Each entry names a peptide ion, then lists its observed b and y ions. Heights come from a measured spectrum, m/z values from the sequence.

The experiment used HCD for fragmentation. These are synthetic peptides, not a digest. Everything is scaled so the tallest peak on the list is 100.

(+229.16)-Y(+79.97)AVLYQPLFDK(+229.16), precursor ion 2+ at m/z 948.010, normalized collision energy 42
376.276 91 y1
473.200 57 b1
491.303 22 y2
544.237 89 b2
638.371 26 y3
643.305 100 b3
751.455 8 y4
756.389 75 b4
848.508 62 y5
919.453 26 b5
976.567 4 y6
1047.511 17 b6
1139.630 5 y7
1252.714 4 y8

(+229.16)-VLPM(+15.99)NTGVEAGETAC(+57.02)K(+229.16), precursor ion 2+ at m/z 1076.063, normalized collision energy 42
329.239 100 b1
376.276 18 y1
442.323 45 b2
536.306 20 y2
539.375 2 b3
607.344 15 y3
708.391 13 y4
837.434 3 y5
894.455 12 y6
965.492 11 y7
1094.535 6 y8
1193.603 2 y9
1250.625 4 y10
1351.672 1 y11

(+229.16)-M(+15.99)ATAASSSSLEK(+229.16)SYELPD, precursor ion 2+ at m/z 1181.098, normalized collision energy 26
231.098 3 y2
377.206 3 b1
448.243 2 b2
549.290 3 b3
620.328 3 b4
691.365 3 b5
778.397 2 b6
819.942 5 b12^2+
863.458 5 b13^2+
944.990 8 b14^2+
1009.511 33 b15^2+
1066.053 100 b16^2+
1080.578 5 y7
1114.580 3 b17^2+
1281.619 3 b11

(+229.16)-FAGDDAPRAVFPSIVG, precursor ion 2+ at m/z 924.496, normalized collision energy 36
175.108 11 y2
288.192 2 y3
377.239 38 b1
448.276 19 b2
472.277 10 y5
505.297 6 b3
530.275 9 b8^2+
565.793 6 b9^2+
614.838 3 y12^2+
615.327 15 b10^2+
619.345 8 y6
620.324 42 b4
688.862 21 b11^2+
735.351 88 b5
737.388 11 b12^2+
780.904 70 b13^2+
806.388 40 b6
837.446 50 b14^2+
886.980 31 b15^2+
1042.604 21 y10
1113.641 100 y11
1228.668 36 y12
1229.648 6 b10
1343.695 3 y13
1376.716 8 b11
1400.717 16 y14
1471.754 25 y15
1560.801 4 b13

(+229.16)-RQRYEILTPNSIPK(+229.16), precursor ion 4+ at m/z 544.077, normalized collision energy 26
237.168 29 y2^2+
376.276 4 y1
473.328 100 y2
500.954 9 b10^3+
529.965 32 b11^3+
567.660 1 b12^3+
645.380 5 b8^2+
750.928 7 b10^2+
794.444 27 b11^2+
850.986 7 b12^2+

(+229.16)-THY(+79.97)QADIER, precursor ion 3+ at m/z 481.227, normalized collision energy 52
175.119 96 y1
234.642 14 b2^2+
304.162 15 y2
331.218 100 b1
356.157 7 b3^2+
417.246 37 y3
420.186 5 b4^2+
468.277 59 b2
532.273 8 y4
603.310 7 y5
711.306 3 b3
731.368 1 y6